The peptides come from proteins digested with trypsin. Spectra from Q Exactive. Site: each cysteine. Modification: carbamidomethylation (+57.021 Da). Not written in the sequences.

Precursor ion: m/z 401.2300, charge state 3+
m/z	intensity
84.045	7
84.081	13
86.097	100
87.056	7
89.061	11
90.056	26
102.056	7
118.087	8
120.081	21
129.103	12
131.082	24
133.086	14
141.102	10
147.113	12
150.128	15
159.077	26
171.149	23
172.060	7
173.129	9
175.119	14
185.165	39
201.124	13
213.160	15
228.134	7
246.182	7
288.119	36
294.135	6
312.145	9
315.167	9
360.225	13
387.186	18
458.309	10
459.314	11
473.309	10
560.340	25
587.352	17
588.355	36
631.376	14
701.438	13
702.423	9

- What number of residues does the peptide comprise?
  Residues: 12.

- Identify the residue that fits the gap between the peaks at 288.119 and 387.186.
  For a gap of 99.067, the match is valine (V), with residue mass 99.068.

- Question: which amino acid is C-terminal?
  Residue: lysine (K).

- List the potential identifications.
  SAEVLAASLNVK
Reliability: 0.99

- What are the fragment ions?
  84.045	Imm-E-H2O
84.081	Imm-K-NH3
86.097	Imm-L/I
87.056	Imm-N
102.056	Imm-E
129.103	y1-H2O
131.082	a2
147.113	y1
159.077	b2
173.129	internal SL-CO
185.165	internal VL-CO
201.124	internal SL
213.160	internal VL
228.134	internal LN
246.182	y2
288.119	b3
315.167	internal SLN
360.225	y3
387.186	b4
473.309	y4
560.340	y5
631.376	y6

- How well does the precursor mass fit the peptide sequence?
  Using the theoretical m/z of 401.2311, one obtains an error of -2.7 ppm.

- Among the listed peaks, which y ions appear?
  y1, y2, y3, y4, y5 and y6.

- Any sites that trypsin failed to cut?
  None.